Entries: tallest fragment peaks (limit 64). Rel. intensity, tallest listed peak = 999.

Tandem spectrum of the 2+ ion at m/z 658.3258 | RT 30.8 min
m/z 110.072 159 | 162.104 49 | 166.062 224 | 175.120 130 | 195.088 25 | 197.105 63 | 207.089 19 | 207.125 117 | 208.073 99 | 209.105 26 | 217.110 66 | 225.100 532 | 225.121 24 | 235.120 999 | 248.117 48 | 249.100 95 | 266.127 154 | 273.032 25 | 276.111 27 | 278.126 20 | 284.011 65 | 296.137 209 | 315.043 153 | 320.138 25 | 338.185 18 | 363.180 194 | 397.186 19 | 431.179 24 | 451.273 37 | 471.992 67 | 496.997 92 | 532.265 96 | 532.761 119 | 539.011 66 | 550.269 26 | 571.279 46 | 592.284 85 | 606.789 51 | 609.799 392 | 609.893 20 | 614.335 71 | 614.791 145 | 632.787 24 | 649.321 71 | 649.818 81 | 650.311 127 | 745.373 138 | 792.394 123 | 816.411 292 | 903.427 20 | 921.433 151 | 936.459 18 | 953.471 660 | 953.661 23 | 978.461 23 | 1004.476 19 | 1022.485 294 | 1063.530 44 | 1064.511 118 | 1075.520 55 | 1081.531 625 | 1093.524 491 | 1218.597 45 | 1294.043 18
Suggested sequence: PHQHAMYYLR
ID confidence: high, 98%
Formula: C60H86N18O14S | Theoretical neutral mass: 1314.6292 Da | Mass error: +6.0 ppm | Explained intensity: 54% | Bonds covered: 8 of 9 | Protein's organism: Homo sapiens | Order not shown by the fragments: Y8-L9
Identified fragments: 110.072 is immonium H | 175.120 is y1 | 207.125 is a2 | 209.105 is HA internal | 217.110 is b2-H2O | 235.120 is b2 | 266.127 is HQ internal | 363.180 is b3 | 451.273 is y3 | 532.761 is y8-NH3 2+ | 571.279 is b5 | 609.799 is y9 2+ | 614.335 is y4 | 649.321 is parent-H2O 2+ | 649.818 is parent-NH3 2+ | 745.373 is y5 | 816.411 is y6 | 953.471 is y7 | 1064.511 is y8-NH3 | 1081.531 is y8 | 1218.597 is y9

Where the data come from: Organism: Homo sapiens. Fragmentation method: HCD.